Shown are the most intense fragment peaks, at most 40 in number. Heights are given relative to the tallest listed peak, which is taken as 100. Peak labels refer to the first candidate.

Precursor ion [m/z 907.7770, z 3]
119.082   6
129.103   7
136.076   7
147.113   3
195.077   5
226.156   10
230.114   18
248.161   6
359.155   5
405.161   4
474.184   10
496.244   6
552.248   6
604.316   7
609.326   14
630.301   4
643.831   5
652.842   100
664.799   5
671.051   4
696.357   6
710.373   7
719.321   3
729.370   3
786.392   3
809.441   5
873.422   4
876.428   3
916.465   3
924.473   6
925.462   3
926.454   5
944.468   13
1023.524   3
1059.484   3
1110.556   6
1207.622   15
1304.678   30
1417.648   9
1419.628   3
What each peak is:
147.11	y1 +K
248.16	y2 +T
609.33	y5 +PTY
710.37	y6 +T
809.44	y7 +V
924.47	y8 +D
1207.62	y11 +PSV
604.32	y11²⁺
1304.68	y12 +P
652.84	y12²⁺
230.11	b2 +TQ
359.16	b3 +E
474.18	b4 +D
552.25	b9²⁺
1417.65	b13
129.10	y1-H2O
643.83	y12-H2O²⁺
664.80	b12-H2O²⁺
226.16	int PK
405.16	int PFC[Carbamidomethyl]
496.24	int PPSVD
136.08	Imm-Y
Peptide call: TQEDPKPFC[Carbamidomethyl]VGSAPPSVDVTPTYTK
Certainty: 99%
Modified residues: carbamidomethylation on C9 | Error: +3.2 ppm | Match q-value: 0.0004 | Protein match: BCL-6 corepressor (BCOR, Q6W2J9) | Location: 917-941 | Organism: Homo sapiens | Precursor neutral mass: 2720.309 Da | Order not fixed by the main ion series: T1-Q2, P5-C9, V10-A13, P15-V17, P21-Y23

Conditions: Source organism: Homo sapiens. Sample details: strain: K562; genotype: expressing GFP-RING1B; treatment: vehicle (DMSO); extract: GFP-Trap pull-down. Enzyme: trypsin. For these measurements the instrument was Q Exactive and fragmentation was done by HCD.